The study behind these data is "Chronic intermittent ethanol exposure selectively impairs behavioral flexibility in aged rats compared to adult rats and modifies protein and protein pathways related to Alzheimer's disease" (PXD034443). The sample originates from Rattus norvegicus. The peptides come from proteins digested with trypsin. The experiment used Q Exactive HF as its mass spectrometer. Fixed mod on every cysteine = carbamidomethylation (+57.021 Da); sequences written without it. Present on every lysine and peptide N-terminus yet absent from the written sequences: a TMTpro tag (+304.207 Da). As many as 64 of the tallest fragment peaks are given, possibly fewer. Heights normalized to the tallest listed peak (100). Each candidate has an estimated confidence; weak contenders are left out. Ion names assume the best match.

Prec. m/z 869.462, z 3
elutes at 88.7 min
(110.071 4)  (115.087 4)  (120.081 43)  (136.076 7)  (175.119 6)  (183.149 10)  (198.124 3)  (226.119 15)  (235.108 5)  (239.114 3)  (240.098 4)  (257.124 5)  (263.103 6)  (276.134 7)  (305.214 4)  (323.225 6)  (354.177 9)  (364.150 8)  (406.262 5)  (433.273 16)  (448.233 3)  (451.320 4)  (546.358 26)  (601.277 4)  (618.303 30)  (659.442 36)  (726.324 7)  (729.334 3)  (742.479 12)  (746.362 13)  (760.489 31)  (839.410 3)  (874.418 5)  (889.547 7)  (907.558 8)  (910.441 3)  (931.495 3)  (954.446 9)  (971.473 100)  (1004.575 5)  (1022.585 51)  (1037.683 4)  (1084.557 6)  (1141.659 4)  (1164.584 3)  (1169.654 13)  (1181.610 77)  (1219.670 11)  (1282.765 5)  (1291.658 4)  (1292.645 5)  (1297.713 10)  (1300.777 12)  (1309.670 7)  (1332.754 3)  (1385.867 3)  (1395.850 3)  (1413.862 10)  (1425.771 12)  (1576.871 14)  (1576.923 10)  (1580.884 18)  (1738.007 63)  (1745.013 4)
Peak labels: 120.081 is F immonium, 175.119 is y1, 198.124 is int. QP-CO, 226.119 is int. QP, 235.108 is int. FD-CO, 257.124 is int. QQ, 263.103 is int. FD, 276.134 is int. FQ, 305.214 is cleaved tag, 354.177 is int. QQP, 364.150 is int. TFD, 433.273 is b1, 546.358 is b2, 601.277 is y5-NH3, 618.303 is y5, 659.442 is b3, 729.334 is y6-NH3, 742.479 is b4-H2O, 746.362 is y6, 760.489 is b4, 874.418 is y7, 889.547 is b5-H2O, 907.558 is b5, 954.446 is y8-NH3, 971.473 is y8, 1004.575 is b6-H2O, 1022.585 is b6, 1084.557 is y9, 1141.659 is a7, 1164.584 is y10-NH3, 1169.654 is b7, 1181.610 is y10, 1291.658 is y11-H2O, 1292.645 is y11-NH3, 1297.713 is b8, 1309.670 is y11, 1425.771 is b9
Best hit: QILTFDFQQPIPQQPMQSR, probability 99%
Share of listed intensity explained: 73%
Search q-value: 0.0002
Protein match: Protein arginine N-methyltransferase 7 (Prmt7, Q5U4E8)
Organism: Rattus norvegicus
Observed mass: 2605.364 Da
Order not shown by the fragments: P15-S18